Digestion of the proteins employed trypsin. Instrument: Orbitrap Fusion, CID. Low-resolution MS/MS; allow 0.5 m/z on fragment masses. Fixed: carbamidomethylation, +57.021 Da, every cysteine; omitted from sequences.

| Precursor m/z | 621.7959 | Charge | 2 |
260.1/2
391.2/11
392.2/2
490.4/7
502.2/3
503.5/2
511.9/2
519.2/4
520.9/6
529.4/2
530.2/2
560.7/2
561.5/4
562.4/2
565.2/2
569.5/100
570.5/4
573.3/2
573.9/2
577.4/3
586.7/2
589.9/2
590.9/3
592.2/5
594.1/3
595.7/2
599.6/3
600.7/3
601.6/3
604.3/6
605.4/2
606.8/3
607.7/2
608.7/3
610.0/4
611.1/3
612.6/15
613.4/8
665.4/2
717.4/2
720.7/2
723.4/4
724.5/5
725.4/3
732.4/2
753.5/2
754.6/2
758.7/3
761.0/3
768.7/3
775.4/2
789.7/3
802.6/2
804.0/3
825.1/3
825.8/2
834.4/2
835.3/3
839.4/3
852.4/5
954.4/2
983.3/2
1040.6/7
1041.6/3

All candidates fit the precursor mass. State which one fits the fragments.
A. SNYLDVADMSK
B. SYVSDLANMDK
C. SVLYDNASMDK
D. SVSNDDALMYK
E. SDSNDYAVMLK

Answer: E (SDSNDYAVMLK).

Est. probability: 99%
Assigned peaks:
569.5,y(10)-H2O^2
612.6,parent-H2O^2
391.2,y(3)
490.4,y(4)
1040.6,y(9)
852.4,b(8)
724.5,y(6)
561.5,y(5)
519.2,b(5)
839.4,y(7)
502.2,b(5)-NH3
1041.6,y(9) iso1
835.3,b(8)-NH3
725.4,y(6) iso1
834.4,b(8)-H2O
753.5,b(7)
392.2,y(3) iso1
983.3,b(9)